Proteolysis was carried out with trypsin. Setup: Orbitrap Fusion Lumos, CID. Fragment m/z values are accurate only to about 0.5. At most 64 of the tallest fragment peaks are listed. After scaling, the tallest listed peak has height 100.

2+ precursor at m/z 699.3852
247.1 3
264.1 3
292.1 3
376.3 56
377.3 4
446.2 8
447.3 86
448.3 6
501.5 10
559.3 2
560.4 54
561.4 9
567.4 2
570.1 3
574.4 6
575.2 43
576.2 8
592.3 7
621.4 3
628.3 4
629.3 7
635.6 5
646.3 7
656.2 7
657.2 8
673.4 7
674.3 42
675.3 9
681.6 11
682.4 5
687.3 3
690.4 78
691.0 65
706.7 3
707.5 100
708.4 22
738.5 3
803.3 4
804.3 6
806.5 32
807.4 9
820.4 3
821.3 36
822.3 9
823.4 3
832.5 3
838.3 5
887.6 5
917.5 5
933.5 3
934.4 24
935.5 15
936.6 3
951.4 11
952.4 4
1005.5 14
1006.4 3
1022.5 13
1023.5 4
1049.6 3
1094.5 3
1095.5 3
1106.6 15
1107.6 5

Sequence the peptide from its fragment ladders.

A neutral mass of 1396.756 Da follows from the precursor at m/z 699.3852 with charge 2+.

y series (read from the C-terminus; start 19.018, water plus a proton):
y1 376.3: +357.3 = K(+229.16)
y2 447.3: +71.0 = A
y3 560.4: +113.1 = L/I
y4 707.5: +147.1 = F
y5 806.5: +99.0 = V
y7 1049.6: +243.1 = a gap that fits D + Q, or E + N, or G + W, or R + S (order open)
y8 1106.6: +57.0 = G
MH+ minus the last y ion: 291.2 = a gap that fits C(+57.02) + M, or Q + Y (order open)

b ladder as read from the N-terminus, with a proton (1.007) as the base:
b2 292.1: +291.1 = a gap that fits C(+57.02) + M, or Q + Y (order open)
b ion 592.3: +300.2 = a gap that fits H + Y, or N + W (order open)
b ion 838.3: +246.0 = a gap that fits D + M, or F + V, or M(+15.99) + V (order open)
b ion 951.4: +113.1 = L/I
b ion 1022.5: +71.1 = A
Last b ion to MH+ minus water: 357.3 = K(+229.16)

Putting the steps together: [291.1]G[243.1]VFLAK(+229.16). This is not a full sequence. Any L could be I.

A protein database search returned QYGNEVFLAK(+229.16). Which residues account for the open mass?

QY accounts for the 291.1 gap (calc. 291.122).
NE accounts for the 243.1 gap (calc. 243.086).
Its calculated mass is 1396.755 Da, and the precursor gives 1396.756.

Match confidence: 99%
Peak assignments: 264.1 a2 | 292.1 b2 | 376.3 y1 | 377.3 y1 M+1 | 446.2 b4-NH3 | 447.3 y2 | 448.3 y2 M+1 | 560.4 y3 | 561.4 y3 M+1 | 575.2 b5-NH3 | 576.2 b5-NH3 M+1 | 592.3 b5 | 673.4 b6-H2O | 674.3 b6-NH3 | 675.3 b6-NH3 M+1 | 690.4 p-H2O^2 | 707.5 y4 | 708.4 y4 M+1 | 806.5 y5 | 807.4 y5 M+1 | 820.4 b7-H2O | 821.3 b7-NH3 | 822.3 b7-NH3 M+1 | 838.3 b7 | 933.5 b8-H2O | 934.4 b8-NH3 | 951.4 b8 | 952.4 b8 M+1 | 1005.5 b9-NH3 | 1006.4 b9-NH3 M+1 | 1022.5 b9 | 1023.5 b9 M+1 | 1049.6 y7 | 1106.6 y8 | 1107.6 y8 M+1